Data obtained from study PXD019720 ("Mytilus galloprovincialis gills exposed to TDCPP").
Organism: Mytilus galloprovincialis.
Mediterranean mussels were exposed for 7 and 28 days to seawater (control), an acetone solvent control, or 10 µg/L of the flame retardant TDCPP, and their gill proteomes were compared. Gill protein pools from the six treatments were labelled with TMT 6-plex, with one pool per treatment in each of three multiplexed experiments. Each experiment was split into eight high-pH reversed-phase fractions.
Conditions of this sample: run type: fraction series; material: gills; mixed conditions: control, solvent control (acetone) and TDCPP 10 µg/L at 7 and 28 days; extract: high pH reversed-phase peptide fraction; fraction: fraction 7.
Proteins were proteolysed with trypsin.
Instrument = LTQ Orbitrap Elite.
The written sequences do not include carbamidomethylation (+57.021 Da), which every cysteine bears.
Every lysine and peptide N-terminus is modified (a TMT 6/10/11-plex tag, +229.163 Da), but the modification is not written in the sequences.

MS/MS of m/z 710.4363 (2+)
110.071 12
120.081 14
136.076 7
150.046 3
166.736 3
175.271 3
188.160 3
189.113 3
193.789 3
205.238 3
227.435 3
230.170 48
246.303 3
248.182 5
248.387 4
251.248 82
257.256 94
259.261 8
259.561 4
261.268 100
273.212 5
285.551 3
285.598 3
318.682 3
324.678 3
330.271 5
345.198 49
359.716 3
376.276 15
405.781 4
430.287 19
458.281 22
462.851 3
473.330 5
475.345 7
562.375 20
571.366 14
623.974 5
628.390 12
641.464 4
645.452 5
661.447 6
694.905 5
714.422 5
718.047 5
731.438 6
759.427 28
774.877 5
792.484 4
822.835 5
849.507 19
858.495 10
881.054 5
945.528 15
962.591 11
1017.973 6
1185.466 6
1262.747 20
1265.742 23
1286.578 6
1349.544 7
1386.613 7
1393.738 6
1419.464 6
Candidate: DIIGMVSVK
Confidence: 99%
Modifications: only the fixed ones | Molecular formula: C58[13C]8H116N12[15N]2O17S | Monoisotopic mass: 1418.8573 Da | Precursor error: +0.5 ppm | Explained intensity: 37% | Bond coverage: 8 of 8 | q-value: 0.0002 | Source protein: Transglutaminase C-terminal domain-containing protein (MGAL_10B033971, A0A8B6FG43) | Location: 118-126 | Taxon: Mytilus galloprovincialis | Measured neutral mass: 1418.858 Da
Matched peaks: 230.170 [whole tag]; 345.198 [b1]; 376.276 [y1]; 430.287 [a2]; 458.281 [b2]; 475.345 [y2]; 562.375 [y3]; 571.366 [b3]; 628.390 [b4]; 661.447 [y4]; 731.438 [a5]; 759.427 [b5]; 792.484 [y5]; 849.507 [y6]; 858.495 [b6]; 945.528 [b7]; 962.591 [y7]